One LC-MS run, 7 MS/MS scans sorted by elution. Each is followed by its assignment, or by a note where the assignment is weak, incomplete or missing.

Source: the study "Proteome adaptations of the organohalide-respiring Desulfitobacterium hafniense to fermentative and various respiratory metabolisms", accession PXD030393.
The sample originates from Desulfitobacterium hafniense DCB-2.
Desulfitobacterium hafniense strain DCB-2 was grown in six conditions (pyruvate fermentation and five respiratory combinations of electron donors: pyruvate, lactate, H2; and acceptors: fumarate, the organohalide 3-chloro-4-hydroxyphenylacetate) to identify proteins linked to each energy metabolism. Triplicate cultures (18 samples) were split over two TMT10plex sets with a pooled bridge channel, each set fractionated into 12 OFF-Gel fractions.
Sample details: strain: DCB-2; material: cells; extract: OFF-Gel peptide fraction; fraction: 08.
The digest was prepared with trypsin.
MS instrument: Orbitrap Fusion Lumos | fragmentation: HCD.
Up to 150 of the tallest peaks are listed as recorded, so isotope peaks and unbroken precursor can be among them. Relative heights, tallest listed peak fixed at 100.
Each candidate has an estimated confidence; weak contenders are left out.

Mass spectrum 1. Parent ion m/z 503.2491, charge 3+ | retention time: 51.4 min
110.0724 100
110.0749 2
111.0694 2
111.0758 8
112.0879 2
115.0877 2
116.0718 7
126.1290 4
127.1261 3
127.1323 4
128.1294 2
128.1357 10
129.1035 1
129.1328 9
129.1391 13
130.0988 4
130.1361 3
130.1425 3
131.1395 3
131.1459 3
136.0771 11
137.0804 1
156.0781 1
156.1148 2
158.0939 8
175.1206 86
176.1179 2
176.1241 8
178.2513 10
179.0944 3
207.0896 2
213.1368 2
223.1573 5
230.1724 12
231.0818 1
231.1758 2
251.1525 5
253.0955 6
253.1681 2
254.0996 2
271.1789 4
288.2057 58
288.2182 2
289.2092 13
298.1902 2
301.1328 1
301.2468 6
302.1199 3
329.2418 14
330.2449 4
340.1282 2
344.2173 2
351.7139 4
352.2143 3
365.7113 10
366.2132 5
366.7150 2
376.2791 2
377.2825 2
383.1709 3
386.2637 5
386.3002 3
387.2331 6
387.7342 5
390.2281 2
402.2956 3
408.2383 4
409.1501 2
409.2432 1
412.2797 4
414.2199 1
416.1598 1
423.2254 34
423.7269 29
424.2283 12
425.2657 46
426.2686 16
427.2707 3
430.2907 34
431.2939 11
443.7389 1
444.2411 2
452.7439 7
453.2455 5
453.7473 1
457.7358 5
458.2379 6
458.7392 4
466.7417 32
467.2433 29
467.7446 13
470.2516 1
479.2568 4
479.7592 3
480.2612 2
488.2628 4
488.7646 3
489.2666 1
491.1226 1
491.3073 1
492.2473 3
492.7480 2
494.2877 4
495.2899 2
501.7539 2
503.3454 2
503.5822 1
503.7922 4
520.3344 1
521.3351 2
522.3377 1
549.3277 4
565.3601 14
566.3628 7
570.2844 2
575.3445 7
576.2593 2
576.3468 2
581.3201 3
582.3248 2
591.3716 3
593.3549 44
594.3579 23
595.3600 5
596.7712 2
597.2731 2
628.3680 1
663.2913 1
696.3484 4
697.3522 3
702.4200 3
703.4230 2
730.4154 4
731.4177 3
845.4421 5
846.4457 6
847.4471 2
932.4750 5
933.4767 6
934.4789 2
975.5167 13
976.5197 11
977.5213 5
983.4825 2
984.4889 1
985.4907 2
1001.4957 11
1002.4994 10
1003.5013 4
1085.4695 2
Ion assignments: 175.1206 y1 +R, 288.2057 y2 +L, 425.2657 y3 +H, 213.1368 y3++, 576.2593 y4 +C(triox), 663.2913 y5 +S, 329.2418 b1 +(tmt)-V, 430.2907 b2 +T, 593.3549 b3 +Y, 730.4154 b4 +H, 365.7113 b4++, 845.4421 b5 +D, 423.2254 b5++, 932.4750 b6 +S, 466.7417 b6++, 158.0939 y1-NH3, 271.1789 y2-NH3, 408.2383 y3-NH3, 412.2797 b2-H2O, 575.3445 b3-H2O, 414.2199 b5-H2O++, 457.7358 b6-H2O++, 301.2468 a1, 402.2956 a2, 565.3601 a3, 702.4200 a4, 223.1573 int HL-CO, 251.1525 int HL, 253.0955 int HD, 301.1328 int YH, 340.1282 int HDS, 416.1598 int YHD, 491.1226 int HDSC(triox), 110.0724 immonium H, 112.0879 immonium R-NH3, 136.0771 immonium Y, 230.1724 tag ion, 126.1290 reporter, 127.1261 reporter, 127.1323 reporter, 128.1294 reporter, 128.1357 reporter, 129.1328 reporter, 129.1391 reporter, 130.1361 reporter, 130.1425 reporter, 131.1395 reporter, 131.1459 reporter, 111.0758 immonium H isotope, 137.0804 immonium Y isotope, 176.1241 y1 isotope, 231.1758 tag ion isotope, 254.0996 int HD isotope, 289.2092 y2 isotope, 330.2449 b1 isotope, 366.2132 b4++ isotope, 366.7150 b4++ 2nd isotope, 409.2432 y3-NH3 isotope, 423.7269 b5++ isotope, 424.2283 b5++ 2nd isotope, 426.2686 y3 isotope, 427.2707 y3 2nd isotope, 431.2939 b2 isotope, 458.2379 b6-H2O++ isotope, 458.7392 b6-H2O++ 2nd isotope, 467.2433 b6++ isotope, 467.7446 b6++ 2nd isotope, 566.3628 a3 isotope, 576.3468 b3-H2O isotope, 594.3579 b3 isotope, 595.3600 b3 2nd isotope, 703.4230 a4 isotope, 731.4177 b4 isotope, 933.4767 b6 isotope, 934.4789 b6 2nd isotope
Proposed peptide: (tmt)-VTYHDSC(triox)HLR [0.90]
Formula: C60[13C]4H99N18[15N]O21S
Precursor mass error: +11.0 ppm
From protein: 4Fe-4S ferredoxin-type domain-containing protein (Dhaf_3083, B8G045)
Measured neutral mass: 1506.725 Da
Order not shown by the fragments: none

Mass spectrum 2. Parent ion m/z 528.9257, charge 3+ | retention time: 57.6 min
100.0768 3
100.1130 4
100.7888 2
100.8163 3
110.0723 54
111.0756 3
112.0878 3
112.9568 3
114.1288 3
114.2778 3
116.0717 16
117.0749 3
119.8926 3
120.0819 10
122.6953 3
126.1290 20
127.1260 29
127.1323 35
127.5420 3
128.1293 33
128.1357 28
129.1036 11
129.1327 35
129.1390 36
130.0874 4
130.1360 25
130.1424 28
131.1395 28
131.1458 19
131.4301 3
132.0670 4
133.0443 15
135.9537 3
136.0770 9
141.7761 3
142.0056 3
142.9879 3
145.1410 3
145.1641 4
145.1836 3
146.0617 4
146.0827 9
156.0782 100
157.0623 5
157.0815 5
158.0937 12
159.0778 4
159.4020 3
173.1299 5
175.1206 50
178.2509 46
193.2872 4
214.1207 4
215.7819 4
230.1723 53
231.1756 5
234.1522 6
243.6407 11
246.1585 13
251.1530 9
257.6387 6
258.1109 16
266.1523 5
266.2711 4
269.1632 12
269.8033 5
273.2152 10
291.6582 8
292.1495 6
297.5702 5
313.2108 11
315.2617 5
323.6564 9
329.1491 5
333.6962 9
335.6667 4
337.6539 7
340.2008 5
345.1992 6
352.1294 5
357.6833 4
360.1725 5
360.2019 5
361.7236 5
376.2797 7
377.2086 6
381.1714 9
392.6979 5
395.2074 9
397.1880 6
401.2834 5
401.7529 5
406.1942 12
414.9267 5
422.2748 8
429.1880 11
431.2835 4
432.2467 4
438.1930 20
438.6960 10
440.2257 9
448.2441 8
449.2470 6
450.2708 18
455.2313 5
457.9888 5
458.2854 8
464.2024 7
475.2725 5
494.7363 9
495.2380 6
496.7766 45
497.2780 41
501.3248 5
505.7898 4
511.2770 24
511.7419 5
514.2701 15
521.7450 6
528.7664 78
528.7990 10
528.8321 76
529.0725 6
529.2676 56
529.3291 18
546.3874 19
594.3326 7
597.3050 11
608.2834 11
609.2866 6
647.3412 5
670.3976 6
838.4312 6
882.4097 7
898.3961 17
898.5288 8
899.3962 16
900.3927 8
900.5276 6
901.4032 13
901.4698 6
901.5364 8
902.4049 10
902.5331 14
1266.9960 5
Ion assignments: 156.0782 y1 +H, 269.1632 y2 +L, 340.2008 y3 +A, 455.2313 y4 +D, 597.3050 y6 +AA, 377.2086 b1 +(tmt)-M(ox), 514.2701 b2 +H, 257.6387 b2++, 337.6539 b3++ +C(cam), 381.1714 b4++ +S, 438.1930 b5++ +N, 494.7363 b6++ +L, 251.1530 y2-H2O, 450.2708 b2-CH4SO, 429.1880 b5-H2O++, 521.7450 b7-NH3++, 258.1109 int AAD, 329.1491 int AADA, 110.0723 immonium H, 133.0443 immonium C(cam), 230.1723 tag ion, 126.1290 reporter, 127.1260 reporter, 127.1323 reporter, 128.1293 reporter, 128.1357 reporter, 129.1327 reporter, 129.1390 reporter, 130.1360 reporter, 130.1424 reporter, 131.1395 reporter, 131.1458 reporter, 111.0756 immonium H isotope, 157.0815 y1 isotope, 231.1756 tag ion isotope, 438.6960 b5++ isotope, 495.2380 b6++ isotope
Proposed peptide: (tmt)-M(ox)HC(cam)SNLAADALH [0.99]
Formula: C62[13C]4H106N19[15N]O21S2
Precursor mass error: +10.4 ppm
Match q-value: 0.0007
From protein: FeS cluster assembly scaffold protein NifU (Dhaf_3580, B8FQR0)
Measured neutral mass: 1583.755 Da
Order not shown by the fragments: none

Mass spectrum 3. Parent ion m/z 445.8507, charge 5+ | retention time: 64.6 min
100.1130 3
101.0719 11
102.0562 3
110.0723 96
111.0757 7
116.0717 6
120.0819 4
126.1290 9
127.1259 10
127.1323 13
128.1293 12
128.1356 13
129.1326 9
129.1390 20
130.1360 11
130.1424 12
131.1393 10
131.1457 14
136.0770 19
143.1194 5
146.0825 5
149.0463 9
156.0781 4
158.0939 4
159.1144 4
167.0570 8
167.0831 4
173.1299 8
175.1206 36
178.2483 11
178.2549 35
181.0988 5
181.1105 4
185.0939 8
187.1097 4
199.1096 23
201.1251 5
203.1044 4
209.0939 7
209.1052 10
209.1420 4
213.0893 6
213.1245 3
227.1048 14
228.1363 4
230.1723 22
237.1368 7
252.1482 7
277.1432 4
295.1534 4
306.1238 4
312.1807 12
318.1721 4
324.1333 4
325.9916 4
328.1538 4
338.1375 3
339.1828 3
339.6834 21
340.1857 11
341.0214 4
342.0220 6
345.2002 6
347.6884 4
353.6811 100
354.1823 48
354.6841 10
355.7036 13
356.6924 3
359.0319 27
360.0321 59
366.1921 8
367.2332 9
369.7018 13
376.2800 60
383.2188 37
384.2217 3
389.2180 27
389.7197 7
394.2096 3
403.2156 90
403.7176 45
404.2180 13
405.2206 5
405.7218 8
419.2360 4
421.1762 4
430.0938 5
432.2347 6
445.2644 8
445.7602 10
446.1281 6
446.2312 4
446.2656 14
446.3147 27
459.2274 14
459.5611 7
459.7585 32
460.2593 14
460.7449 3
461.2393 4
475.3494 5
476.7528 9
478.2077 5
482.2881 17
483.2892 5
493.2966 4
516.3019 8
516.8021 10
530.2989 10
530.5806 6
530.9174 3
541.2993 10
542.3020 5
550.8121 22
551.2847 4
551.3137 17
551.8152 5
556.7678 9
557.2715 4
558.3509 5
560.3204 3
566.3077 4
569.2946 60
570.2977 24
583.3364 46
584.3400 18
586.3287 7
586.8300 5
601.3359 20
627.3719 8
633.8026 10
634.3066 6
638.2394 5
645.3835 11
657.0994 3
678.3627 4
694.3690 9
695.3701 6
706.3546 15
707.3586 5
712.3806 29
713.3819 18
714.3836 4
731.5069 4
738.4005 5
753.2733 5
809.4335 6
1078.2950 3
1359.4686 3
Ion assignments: 175.1206 y1 +R, 312.1807 y2 +H, 383.2188 y3 +A, 482.2881 y4 +V, 583.3364 y5 +T, 712.3806 y6 +E, 356.6924 y6++, 809.4335 y7 +P, 345.2002 b1 +(tmt)-D, 432.2347 b2 +S, 569.2946 b3 +H, 706.3546 b4 +H, 353.6811 b4++, 403.2156 b5++ +V, 459.7585 b6++ +I, 516.3019 b7++ +L, 158.0939 y1-NH3, 295.1534 y2-NH3, 366.1921 y3-NH3, 566.3077 y5-NH3, 694.3690 y6-H2O, 347.6884 y6-H2O++, 551.2847 b3-H2O, 394.2096 b5-H2O++, 550.8121 b8-H2O++, 586.3287 b9-H2O++, 541.2993 a3, 678.3627 a4, 173.1299 int LS-CO, 181.1105 int AH-CO, 199.1096 int PE-CO, 201.1251 int LS, 209.0939 int PE-H2O, 209.1052 int AH, 209.1420 int HV-CO, 227.1048 int PE, 228.1363 int VQ, 237.1368 int HV, 328.1538 int PET, 101.0719 immonium Q, 102.0562 immonium E, 110.0723 immonium H, 230.1723 tag ion, 126.1290 reporter, 127.1259 reporter, 127.1323 reporter, 128.1293 reporter, 128.1356 reporter, 129.1326 reporter, 129.1390 reporter, 130.1360 reporter, 130.1424 reporter, 131.1393 reporter, 131.1457 reporter, 111.0757 immonium H isotope, 354.1823 b4++ isotope, 354.6841 b4++ 2nd isotope, 384.2217 y3 isotope, 403.7176 b5++ isotope, 404.2180 b5++ 2nd isotope, 460.2593 b6++ isotope, 483.2892 y4 isotope, 516.8021 b7++ isotope, 542.3020 a3 isotope, 551.3137 b8-H2O++ isotope, 551.8152 b8-H2O++ 2nd isotope, 570.2977 b3 isotope, 584.3400 y5 isotope, 586.8300 b9-H2O++ isotope, 695.3701 y6-H2O isotope, 707.3586 b4 isotope, 713.3819 y6 isotope, 714.3836 y6 2nd isotope
Proposed peptide: (tmt)-DSHHVILSAVQPETVAHR [0.99]
Formula: C94[13C]4H158N29[15N]O29
Precursor mass error: +11.5 ppm
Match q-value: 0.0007
From protein: Putative regulatory protein Dhaf_3895 (Dhaf_3895, B8FSC3)
Measured neutral mass: 2224.217 Da
Order not shown by the fragments: S8-Q11

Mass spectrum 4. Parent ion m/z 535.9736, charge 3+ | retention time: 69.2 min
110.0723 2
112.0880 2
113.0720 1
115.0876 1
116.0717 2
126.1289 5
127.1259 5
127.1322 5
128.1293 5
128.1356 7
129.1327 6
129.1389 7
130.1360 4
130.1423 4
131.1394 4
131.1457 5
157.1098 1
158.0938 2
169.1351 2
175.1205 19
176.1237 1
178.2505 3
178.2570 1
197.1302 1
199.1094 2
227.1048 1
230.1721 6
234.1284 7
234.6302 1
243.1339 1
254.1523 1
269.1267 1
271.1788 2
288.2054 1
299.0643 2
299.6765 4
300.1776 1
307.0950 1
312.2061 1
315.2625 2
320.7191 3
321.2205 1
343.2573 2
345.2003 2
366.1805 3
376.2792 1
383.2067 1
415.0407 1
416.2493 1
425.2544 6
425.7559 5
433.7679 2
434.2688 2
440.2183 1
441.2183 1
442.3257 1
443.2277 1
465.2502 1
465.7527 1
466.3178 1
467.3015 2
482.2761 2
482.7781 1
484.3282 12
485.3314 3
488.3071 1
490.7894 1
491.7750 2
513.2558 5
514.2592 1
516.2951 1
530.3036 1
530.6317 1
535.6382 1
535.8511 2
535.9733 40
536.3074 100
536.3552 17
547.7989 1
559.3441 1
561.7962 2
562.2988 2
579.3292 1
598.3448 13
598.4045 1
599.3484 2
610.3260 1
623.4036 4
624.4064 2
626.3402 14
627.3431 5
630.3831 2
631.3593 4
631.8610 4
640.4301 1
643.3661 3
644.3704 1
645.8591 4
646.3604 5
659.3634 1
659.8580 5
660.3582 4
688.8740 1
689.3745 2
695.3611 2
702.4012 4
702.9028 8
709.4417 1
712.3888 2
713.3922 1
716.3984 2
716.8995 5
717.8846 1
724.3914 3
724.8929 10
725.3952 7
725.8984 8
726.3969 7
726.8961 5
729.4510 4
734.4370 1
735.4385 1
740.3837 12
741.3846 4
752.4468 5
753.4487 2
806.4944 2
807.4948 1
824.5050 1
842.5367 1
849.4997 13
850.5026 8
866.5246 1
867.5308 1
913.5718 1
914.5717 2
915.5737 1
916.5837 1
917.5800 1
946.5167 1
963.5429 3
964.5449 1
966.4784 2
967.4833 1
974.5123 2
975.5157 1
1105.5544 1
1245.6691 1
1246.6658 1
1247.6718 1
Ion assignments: 175.1205 y1 +R, 288.2054 y2 +L, 484.3282 y4 +PV, 640.4301 y5 +R, 320.7191 y5++, 866.5246 y7 +PE, 433.7679 y7++, 490.7894 y8++ +N, 631.3593 y11++ +N(-nh3)AL, 345.2003 b1 +(tmt)-D, 513.2558 b3 +N(-nh3)A, 626.3402 b4 +L, 740.3837 b5 +N, 966.4784 b7 +PE, 561.7962 b8++ +R, 610.3260 b9++ +P, 659.8580 b10++ +V, 716.3984 b11++ +L, 157.1098 y1-H2O, 158.0938 y1-NH3, 271.1788 y2-NH3, 466.3178 y4-H2O, 467.3015 y4-NH3, 623.4036 y5-NH3, 312.2061 y5-NH3++, 752.4468 y6-NH3, 849.4997 y7-NH3, 425.2544 y7-NH3++, 963.5429 y8-NH3, 482.2761 y8-NH3++, 1105.5544 b8-NH3, 598.3448 a4, 712.3888 a5, 535.9733 precursor+++, 169.1351 int PV-CO, 197.1302 int PV, 199.1094 int PE-CO, 227.1048 int PE, 383.2067 int PER, 579.3292 int PERPV, 112.0880 immonium R-NH3, 230.1721 tag ion, 126.1289 reporter, 127.1259 reporter, 127.1322 reporter, 128.1293 reporter, 128.1356 reporter, 129.1327 reporter, 129.1389 reporter, 130.1360 reporter, 130.1423 reporter, 131.1394 reporter, 131.1457 reporter, 176.1237 y1 isotope, 321.2205 y5++ isotope, 425.7559 y7-NH3++ isotope, 434.2688 y7++ isotope, 482.7781 y8-NH3++ isotope, 485.3314 y4 isotope, 514.2592 b3 isotope, 562.2988 b8++ isotope, 599.3484 a4 isotope, 624.4064 y5-NH3 isotope, 627.3431 b4 isotope, 631.8610 y11++ isotope, 660.3582 b10++ isotope, 713.3922 a5 isotope, 741.3846 b5 isotope, 753.4487 y6-NH3 isotope, 850.5026 y7-NH3 isotope, 867.5308 y7 isotope, 964.5449 y8-NH3 isotope, 967.4833 b7 isotope
Proposed peptide: (tmt)-DN(-nh3)ALNPERPVLR [0.70]; or none of these [0.30]
Measured neutral mass: 1604.899 Da

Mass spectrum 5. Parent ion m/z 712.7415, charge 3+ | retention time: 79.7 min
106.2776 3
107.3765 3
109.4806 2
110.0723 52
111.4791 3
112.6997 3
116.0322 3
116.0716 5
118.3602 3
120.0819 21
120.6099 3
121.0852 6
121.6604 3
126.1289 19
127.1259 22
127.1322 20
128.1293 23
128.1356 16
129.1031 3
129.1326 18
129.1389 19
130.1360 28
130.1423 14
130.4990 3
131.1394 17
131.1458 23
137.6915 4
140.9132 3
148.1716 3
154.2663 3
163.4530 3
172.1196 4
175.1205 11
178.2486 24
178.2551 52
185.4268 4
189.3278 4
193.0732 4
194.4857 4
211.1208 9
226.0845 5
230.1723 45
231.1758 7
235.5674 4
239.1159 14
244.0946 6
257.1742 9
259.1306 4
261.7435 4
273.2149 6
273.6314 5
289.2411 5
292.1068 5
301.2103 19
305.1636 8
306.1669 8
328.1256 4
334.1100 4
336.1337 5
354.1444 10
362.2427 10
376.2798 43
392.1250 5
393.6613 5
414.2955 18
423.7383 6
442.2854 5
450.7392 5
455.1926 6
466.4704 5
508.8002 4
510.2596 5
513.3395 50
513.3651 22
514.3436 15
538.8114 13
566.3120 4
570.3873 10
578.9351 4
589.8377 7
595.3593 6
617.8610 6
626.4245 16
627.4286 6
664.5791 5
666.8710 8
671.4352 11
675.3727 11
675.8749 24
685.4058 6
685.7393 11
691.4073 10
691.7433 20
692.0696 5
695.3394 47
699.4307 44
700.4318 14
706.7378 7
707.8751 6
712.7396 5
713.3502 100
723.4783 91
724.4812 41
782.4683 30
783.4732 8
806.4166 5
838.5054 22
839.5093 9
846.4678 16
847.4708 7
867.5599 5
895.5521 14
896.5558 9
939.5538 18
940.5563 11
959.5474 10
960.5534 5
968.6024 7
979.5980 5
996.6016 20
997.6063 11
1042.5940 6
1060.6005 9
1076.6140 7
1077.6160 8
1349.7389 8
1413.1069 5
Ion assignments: 376.2798 y1 +K(tmt), 513.3395 y2 +H, 257.1742 y2++, 626.4245 y3 +L, 723.4783 y4 +P, 362.2427 y4++, 838.5054 y5 +D, 939.5538 y6 +T, 1076.6140 y7 +H, 538.8114 y7++, 301.2103 b1 +(tmt)-A, 414.2955 b2 +L, 513.3651 b3 +V, 570.3873 b4 +G, 699.4307 b5 +E, 846.4678 b6 +M(ox), 959.5474 b7 +L, 1060.6005 b8 +T, 782.4683 b6-CH4SO, 895.5521 b7-CH4SO, 996.6016 b8-CH4SO, 1042.5940 b8-H2O, 1349.7389 b11-CH4SO, 273.2149 a1, 671.4352 a5, 691.4073 precursor-CH4SO+++, 706.7378 precursor-H2O+++, 712.7396 precursor+++, 211.1208 int TH-CO, 239.1159 int TH, 334.1100 int GEM(ox), 336.1337 int HTD-H2O, 354.1444 int HTD, 455.1926 int THTD, 110.0723 immonium H, 230.1723 tag ion, 126.1289 reporter, 127.1259 reporter, 127.1322 reporter, 128.1293 reporter, 128.1356 reporter, 129.1326 reporter, 129.1389 reporter, 130.1360 reporter, 130.1423 reporter, 131.1394 reporter, 131.1458 reporter, 231.1758 tag ion isotope, 514.3436 y2 isotope, 627.4286 y3 isotope, 691.7433 precursor-CH4SO+++ isotope, 700.4318 b5 isotope, 724.4812 y4 isotope, 783.4732 b6-CH4SO isotope, 839.5093 y5 isotope, 847.4708 b6 isotope, 896.5558 b7-CH4SO isotope, 940.5563 y6 isotope, 960.5534 b7 isotope, 997.6063 b8-CH4SO isotope, 1077.6160 y7 isotope
Proposed peptide: (tmt)-ALVGEM(ox)LTHTDPLHK(tmt) [0.99]
Formula: C89[13C]8H160N22[15N]2O27S
Precursor mass error: +9.9 ppm
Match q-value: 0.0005
From protein: ATP-dependent zinc metalloprotease FtsH (ftsH, B8FZD0)
Measured neutral mass: 2135.203 Da
Order not shown by the fragments: none

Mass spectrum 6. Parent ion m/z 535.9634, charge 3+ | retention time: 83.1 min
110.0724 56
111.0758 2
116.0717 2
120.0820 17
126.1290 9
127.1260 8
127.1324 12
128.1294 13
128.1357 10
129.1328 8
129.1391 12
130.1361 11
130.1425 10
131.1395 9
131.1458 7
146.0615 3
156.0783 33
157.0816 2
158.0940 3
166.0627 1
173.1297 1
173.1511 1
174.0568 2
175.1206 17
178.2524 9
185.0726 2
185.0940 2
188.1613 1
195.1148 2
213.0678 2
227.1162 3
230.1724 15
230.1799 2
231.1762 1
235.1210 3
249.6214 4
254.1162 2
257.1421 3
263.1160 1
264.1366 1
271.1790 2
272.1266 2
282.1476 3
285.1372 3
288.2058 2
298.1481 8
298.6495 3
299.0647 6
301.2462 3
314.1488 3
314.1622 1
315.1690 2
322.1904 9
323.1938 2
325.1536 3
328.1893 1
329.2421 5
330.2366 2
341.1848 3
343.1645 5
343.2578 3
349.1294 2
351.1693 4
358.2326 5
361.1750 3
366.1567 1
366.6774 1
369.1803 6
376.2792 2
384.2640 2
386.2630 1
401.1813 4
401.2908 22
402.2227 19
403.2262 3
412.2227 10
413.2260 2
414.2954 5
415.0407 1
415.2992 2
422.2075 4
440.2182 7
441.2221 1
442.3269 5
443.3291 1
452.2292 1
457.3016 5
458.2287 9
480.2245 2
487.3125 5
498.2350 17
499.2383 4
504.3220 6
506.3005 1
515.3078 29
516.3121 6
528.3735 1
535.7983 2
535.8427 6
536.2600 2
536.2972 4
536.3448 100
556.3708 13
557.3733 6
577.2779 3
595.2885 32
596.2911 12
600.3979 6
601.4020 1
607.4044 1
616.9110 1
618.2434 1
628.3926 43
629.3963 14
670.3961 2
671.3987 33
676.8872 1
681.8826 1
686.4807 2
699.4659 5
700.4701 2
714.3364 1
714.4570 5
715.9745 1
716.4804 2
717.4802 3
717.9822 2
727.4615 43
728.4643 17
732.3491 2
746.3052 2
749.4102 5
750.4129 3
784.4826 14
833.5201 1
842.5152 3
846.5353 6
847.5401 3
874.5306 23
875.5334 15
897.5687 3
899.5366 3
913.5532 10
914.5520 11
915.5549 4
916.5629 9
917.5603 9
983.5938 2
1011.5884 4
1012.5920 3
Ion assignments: 156.0783 y1 +H, 227.1162 y2 +A, 314.1488 y3 +S, 401.1813 y4 +S, 498.2350 y5 +P, 249.6214 y5++, 595.2885 y6 +P, 298.1481 y6++, 732.3491 y7 +H, 366.6774 y7++, 402.2227 b2 +(tmt)-GD, 515.3078 b3 +I, 628.3926 b4 +I, 727.4615 b5 +V, 874.5306 b6 +F, 1011.5884 b7 +H, 506.3005 b7++, 480.2245 y5-H2O, 577.2779 y6-H2O, 714.3364 y7-H2O, 487.3125 a3, 600.3979 a4, 699.4659 a5, 846.5353 a6, 983.5938 a7, 185.0940 int PS, 195.1148 int PP, 235.1210 int HP, 254.1162 int PSS-H2O, 257.1421 int FH-CO, 264.1366 int PPS-H2O, 272.1266 int PSS, 282.1476 int PPS, 285.1372 int FH, 343.1645 int PSSA, 369.1803 int PPSS, 440.2182 int PPSSA, 110.0724 immonium H, 120.0820 immonium F, 230.1724 tag ion, 126.1290 reporter, 127.1260 reporter, 127.1324 reporter, 128.1294 reporter, 128.1357 reporter, 129.1328 reporter, 129.1391 reporter, 130.1361 reporter, 130.1425 reporter, 131.1395 reporter, 131.1458 reporter, 111.0758 immonium H isotope, 157.0816 y1 isotope, 231.1762 tag ion isotope, 298.6495 y6++ isotope, 403.2262 b2 isotope, 441.2221 int PPSSA isotope, 499.2383 y5 isotope, 516.3121 b3 isotope, 596.2911 y6 isotope, 601.4020 a4 isotope, 629.3963 b4 isotope, 700.4701 a5 isotope, 728.4643 b5 isotope, 847.5401 a6 isotope, 875.5334 b6 isotope, 1012.5920 b7 isotope
Proposed peptide: (tmt)-GDIIVFHPPSSAH [0.99]
Formula: C71[13C]4H113N18[15N]O20
Precursor mass error: +10.6 ppm
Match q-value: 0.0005
From protein: Signal peptidase I (Dhaf_2722, B8FWD6)
Measured neutral mass: 1604.868 Da
Order not shown by the fragments: G1-D2

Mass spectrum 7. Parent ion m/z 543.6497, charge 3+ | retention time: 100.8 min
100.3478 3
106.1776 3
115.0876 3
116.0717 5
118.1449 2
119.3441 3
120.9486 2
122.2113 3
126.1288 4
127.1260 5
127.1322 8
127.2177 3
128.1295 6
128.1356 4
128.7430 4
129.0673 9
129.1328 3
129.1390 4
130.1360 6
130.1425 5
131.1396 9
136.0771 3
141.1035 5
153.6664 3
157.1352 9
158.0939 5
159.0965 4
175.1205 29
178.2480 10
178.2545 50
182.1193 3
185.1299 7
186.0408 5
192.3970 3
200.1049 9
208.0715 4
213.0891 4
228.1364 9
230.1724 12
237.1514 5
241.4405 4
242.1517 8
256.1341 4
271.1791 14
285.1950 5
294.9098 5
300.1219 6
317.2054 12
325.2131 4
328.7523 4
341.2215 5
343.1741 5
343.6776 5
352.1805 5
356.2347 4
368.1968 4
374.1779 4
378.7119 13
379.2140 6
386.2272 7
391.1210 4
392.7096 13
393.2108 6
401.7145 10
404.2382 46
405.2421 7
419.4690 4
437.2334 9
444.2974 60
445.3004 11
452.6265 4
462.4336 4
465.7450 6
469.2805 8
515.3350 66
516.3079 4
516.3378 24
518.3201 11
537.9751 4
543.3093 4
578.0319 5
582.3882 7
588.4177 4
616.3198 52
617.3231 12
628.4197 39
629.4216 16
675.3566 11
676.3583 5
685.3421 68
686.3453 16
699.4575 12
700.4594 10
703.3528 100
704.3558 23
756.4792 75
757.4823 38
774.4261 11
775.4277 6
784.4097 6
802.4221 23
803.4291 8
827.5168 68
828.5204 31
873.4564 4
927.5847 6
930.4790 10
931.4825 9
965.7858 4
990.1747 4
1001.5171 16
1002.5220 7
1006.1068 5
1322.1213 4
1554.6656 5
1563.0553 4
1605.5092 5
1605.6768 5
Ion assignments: 175.1205 y1 +R, 444.2974 y4 +GVL, 515.3350 y5 +A, 628.4197 y6 +L, 699.4575 y7 +A, 756.4792 y8 +G, 827.5168 y9 +A, 317.2054 b1 +(tmt)-S, 404.2382 b2 +S, 616.3198 b4 +PN(deam), 703.3528 b5 +S, 802.4221 b6 +V, 873.4564 b7 +A, 930.4790 b8 +G, 1001.5171 b9 +A, 158.0939 y1-NH3, 271.1791 y2-NH3, 386.2272 b2-H2O, 685.3421 b5-H2O, 784.4097 b6-H2O, 675.3566 a5, 774.4261 a6, 537.9751 precursor-NH3+++, 129.0673 int AG, 157.1352 int AL-CO, 185.1299 int AL, 200.1049 int AGA, 213.0891 int PN(deam), 228.1364 int VAG, 242.1517 int GAL, 300.1219 int SPN(deam), 341.2215 int LAGV, 230.1724 tag ion, 126.1288 reporter, 127.1260 reporter, 127.1322 reporter, 128.1295 reporter, 128.1356 reporter, 129.1328 reporter, 129.1390 reporter, 130.1360 reporter, 130.1425 reporter, 131.1396 reporter, 405.2421 b2 isotope, 445.3004 y4 isotope, 516.3378 y5 isotope, 617.3231 b4 isotope, 629.4216 y6 isotope, 676.3583 a5 isotope, 686.3453 b5-H2O isotope, 700.4594 y7 isotope, 704.3558 b5 isotope, 757.4823 y8 isotope, 775.4277 a6 isotope, 803.4291 b6 isotope, 828.5204 y9 isotope, 931.4825 b8 isotope, 1002.5220 b9 isotope
Proposed peptide: (tmt)-SSPN(deam)SVAGALAGVLR [0.98]
Formula: C67[13C]4H122N19[15N]O23
Precursor mass error: +10.8 ppm
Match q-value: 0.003
From protein: Stage V sporulation protein S (Dhaf_3101, B8G063)
Measured neutral mass: 1627.927 Da
Order not shown by the fragments: P3-N4, G12-L14